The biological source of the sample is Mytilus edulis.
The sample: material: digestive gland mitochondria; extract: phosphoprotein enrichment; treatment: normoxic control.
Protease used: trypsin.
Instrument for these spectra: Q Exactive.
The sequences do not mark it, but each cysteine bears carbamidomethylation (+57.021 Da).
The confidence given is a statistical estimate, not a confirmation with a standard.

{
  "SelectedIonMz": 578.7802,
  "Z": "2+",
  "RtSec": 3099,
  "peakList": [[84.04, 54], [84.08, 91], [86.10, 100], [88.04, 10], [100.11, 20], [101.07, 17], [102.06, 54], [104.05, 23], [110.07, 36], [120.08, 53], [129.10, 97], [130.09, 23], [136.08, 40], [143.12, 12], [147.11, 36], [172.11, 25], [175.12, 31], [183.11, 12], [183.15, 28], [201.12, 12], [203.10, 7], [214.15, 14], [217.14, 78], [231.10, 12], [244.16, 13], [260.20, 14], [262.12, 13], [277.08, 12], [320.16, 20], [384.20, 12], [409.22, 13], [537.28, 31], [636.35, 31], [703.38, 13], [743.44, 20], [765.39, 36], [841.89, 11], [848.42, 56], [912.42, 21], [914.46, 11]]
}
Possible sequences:
  MIM(+15.99)EVQAYR - firm, 98%
PTMs: oxidation on M3; Elemental formula: C49H81N13O15S2; Mass error: +3.6 ppm; Source protein: Lon protease homolog, mitochondrial (MEDL_3219, A0A8S3PXH2); Protein positions: 250-258; Neutral mass: 1155.546 Da; Residues whose order the peaks leave open: M1-I2, A7-Y8
Annotation: y_1 +R at 175.12 | y_3 +AY at 409.22 | y_4 +Q at 537.28 | y_5 +V at 636.35 | y_6 +E at 765.39 | y_7 +M(+15.99) at 912.42 | y_7-CH4SO at 848.42 | a_2 at 217.14 | imm(E-H2O) at 84.04 | imm(L/I) at 86.10 | imm(Q) at 101.07 | imm(E) at 102.06 | imm(M) at 104.05 | imm(Y) at 136.08